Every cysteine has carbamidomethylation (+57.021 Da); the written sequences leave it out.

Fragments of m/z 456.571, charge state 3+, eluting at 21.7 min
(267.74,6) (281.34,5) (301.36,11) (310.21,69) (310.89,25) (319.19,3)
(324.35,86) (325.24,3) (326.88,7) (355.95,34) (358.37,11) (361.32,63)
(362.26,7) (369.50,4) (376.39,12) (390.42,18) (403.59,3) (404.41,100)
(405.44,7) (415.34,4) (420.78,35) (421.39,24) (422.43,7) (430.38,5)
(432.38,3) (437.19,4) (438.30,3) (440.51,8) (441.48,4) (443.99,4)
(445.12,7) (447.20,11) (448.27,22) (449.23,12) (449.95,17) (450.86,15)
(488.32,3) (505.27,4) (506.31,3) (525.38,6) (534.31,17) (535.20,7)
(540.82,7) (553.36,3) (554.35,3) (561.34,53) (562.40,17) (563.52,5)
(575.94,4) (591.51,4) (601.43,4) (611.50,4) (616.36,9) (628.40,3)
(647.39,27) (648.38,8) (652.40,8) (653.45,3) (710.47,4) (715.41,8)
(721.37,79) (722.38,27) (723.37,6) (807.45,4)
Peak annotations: 319.19 is y3 +TAK, 448.27 is y4 +E, 561.34 is y5 +L, 721.37 is y6 +C, 361.32 is y6²⁺, 437.19 is b4, 534.31 is b5 +P, 647.39 is b6 +I, 324.35 is b6²⁺, 807.45 is b7 +C, 404.41 is b7²⁺, 535.20 is b5 13C, 562.40 is y5 13C, 648.38 is b6 13C, 722.38 is y6 13C
Suggested sequence: LHGEPICLETAK
Chance of being right: 0.99
Molecular formula: C59H98N16O19S
Calculated monoisotopic mass: 1366.6915 Da
Intensity explained: 52%
Bond coverage: 6 of 11
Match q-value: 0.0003
Source protein: Chromosomal replication initiator protein DnaA (dnaA, A0ABT5UTZ1)
Taxon: Eubacterium limosum
Neutral mass: 1366.691 Da

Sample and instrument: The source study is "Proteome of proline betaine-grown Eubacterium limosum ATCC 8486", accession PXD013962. The biological source of the sample is Eubacterium limosum. Conditions of this sample: strain: ATCC 8486; material: cells; medium: defined medium with 50 mM proline betaine; treatment: growth substrate proline betaine. Enzyme used for proteolysis: trypsin. Spectra from Orbitrap Fusion. Fragments were measured at unit resolution, so match them within 0.5 m/z.